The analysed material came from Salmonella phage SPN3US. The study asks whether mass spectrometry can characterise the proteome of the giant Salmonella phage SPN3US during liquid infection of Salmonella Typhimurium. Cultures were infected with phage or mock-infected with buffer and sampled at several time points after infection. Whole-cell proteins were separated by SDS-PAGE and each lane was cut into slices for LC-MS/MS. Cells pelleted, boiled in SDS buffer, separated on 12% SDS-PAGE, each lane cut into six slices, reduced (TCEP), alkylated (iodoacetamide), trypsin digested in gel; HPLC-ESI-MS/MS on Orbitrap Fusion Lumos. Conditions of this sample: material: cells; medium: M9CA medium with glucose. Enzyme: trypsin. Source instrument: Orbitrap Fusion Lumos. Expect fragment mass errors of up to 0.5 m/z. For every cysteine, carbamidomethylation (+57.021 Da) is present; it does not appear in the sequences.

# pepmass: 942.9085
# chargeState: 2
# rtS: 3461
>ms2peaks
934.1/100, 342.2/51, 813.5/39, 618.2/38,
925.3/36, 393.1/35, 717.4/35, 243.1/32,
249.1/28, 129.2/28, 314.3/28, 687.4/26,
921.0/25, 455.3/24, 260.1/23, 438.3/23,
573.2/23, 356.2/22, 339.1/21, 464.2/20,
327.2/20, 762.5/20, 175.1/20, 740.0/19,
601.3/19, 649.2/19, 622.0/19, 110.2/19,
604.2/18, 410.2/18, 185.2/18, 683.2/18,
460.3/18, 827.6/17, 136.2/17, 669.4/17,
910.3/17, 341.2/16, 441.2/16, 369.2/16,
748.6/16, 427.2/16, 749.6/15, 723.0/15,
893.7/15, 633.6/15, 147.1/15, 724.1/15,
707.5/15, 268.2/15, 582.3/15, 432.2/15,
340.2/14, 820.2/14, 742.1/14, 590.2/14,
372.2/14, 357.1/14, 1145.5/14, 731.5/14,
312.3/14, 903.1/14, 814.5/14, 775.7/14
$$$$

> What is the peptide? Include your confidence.
GANVLYVGSTADDGTASGDD
ID confidence: 0.99
Alternative assignments: nothing close

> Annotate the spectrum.
934.1 (p-H2O(2+)), 342.2 (b4), 618.2 (b6), 393.1 (y4), 717.4 (b7), 243.1 (b3), 249.1 (y2), 129.2 (b2), 314.3 (a4), 455.3 (b5), 438.3 (b5-NH3), 464.2 (y5), 601.3 (b6-NH3), 136.2 (immonium Y)